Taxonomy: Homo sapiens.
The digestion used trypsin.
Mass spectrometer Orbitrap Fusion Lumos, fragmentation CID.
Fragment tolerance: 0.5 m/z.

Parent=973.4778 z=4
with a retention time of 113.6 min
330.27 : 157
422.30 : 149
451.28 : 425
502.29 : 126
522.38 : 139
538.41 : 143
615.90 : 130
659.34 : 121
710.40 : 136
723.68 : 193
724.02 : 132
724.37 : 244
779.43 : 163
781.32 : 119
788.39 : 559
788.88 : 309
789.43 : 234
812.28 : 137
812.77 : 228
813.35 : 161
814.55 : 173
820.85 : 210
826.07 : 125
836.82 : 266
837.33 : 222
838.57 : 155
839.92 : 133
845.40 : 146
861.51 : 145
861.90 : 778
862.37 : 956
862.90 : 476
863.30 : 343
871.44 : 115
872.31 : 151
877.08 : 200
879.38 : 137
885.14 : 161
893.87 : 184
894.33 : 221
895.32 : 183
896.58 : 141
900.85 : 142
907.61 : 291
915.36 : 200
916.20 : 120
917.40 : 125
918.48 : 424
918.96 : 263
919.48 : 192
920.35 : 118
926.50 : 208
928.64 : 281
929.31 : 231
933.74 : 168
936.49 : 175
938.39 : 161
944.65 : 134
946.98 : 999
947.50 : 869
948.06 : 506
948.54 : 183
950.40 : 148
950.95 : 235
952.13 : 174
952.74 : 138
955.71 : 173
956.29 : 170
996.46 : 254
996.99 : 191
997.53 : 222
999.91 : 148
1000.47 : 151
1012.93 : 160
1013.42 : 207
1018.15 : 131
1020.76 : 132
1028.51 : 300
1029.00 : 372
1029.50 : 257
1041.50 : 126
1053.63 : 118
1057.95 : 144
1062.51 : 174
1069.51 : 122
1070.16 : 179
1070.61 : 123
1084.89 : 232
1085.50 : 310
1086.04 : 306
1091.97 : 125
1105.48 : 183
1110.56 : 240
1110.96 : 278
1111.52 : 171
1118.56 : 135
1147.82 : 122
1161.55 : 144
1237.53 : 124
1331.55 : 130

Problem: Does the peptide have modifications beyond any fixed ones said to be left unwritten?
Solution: Affirmative: carbamidomethylation on C13, carbamidomethylation on C27 and a TMTpro tag on K32.

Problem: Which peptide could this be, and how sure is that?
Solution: FQSSAVMALQEAC[Carbamidomethyl]EAYLVGLFEDTNLC[Carbamidomethyl]AIHAK[TMTpro] - 0.99

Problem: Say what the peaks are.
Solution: 946.98 is y14++, 861.90 is y12++, 788.39 is y11++, 451.28 is y1, 918.48 is y13++ or b9-NH3, 1085.50 is b20++, 1028.51 is b19++, 893.87 is b16++, 950.40 is b17++, 999.91 is b18++, 522.38 is y2, 1331.55 is y9 or b24++, 659.34 is y3

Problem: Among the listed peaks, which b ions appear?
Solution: b16, b17, b18, b19 and b20.

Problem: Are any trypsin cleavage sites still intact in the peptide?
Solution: No.

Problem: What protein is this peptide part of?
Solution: Histone H3.1 (H3C1, P68431), residues 85 to 116.